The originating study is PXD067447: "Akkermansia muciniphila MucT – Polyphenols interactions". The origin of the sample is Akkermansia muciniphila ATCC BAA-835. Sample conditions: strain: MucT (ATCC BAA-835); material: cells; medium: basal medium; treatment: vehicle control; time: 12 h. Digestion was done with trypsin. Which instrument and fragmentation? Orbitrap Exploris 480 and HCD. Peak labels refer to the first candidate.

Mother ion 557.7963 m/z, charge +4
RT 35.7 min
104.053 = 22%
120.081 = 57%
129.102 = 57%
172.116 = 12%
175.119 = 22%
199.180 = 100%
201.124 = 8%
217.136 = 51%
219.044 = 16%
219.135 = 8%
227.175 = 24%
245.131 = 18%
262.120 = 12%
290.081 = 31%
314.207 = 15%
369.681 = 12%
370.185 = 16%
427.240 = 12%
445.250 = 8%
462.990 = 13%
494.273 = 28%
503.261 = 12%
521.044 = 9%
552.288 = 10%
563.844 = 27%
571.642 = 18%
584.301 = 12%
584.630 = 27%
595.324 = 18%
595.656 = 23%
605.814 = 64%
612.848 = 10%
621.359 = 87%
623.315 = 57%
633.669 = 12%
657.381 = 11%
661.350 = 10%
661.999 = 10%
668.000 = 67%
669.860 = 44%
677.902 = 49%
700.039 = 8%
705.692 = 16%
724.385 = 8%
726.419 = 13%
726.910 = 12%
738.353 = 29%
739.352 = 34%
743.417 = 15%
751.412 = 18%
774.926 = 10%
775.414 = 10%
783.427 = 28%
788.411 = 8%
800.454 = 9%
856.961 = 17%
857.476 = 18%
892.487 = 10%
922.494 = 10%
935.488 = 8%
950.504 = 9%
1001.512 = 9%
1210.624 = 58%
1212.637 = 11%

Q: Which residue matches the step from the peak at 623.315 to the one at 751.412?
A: Here the gap is 128.097, a match for lysine (K) with its residue mass of 128.095.

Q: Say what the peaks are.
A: 199.180 a2, 668.000 y17+++, 605.814 y10++, 1210.624 y10, 623.315 y5, 120.081 F immonium, 669.860 y11++, 290.081 internal CDA, 783.427 y13++, 494.273 y4, 227.175 b2, 595.656 y15+++ 13C, 175.119 y1, 595.324 y15+++, 571.642 y14+++, 751.412 y6, 856.961 y14++, 705.692 y18+++, 219.044 internal CD, 633.669 y16+++, 262.120 internal FN, 892.487 y15++, 661.350 y11-NH3++

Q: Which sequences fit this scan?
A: LLCDAFNLKPTNFKEFTAR
Conf.: confident

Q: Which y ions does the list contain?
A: y1, y4, y5, y6, y10, y11, y13, y14, y15, y16, y17 and y18.